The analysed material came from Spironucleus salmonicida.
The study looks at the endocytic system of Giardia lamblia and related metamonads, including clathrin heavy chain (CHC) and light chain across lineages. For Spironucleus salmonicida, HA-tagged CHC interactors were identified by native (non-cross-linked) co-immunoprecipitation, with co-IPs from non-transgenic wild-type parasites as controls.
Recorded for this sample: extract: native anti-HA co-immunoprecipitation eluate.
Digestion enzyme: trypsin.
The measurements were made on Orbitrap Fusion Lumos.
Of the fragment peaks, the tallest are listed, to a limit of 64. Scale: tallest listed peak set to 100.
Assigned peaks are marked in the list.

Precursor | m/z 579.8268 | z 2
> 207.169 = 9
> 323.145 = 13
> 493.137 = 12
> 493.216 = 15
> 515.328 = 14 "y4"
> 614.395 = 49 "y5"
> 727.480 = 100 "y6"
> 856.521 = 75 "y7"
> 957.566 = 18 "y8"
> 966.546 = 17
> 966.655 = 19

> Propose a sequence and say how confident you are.
1) GGSTEIVNLLR (confidence 99%)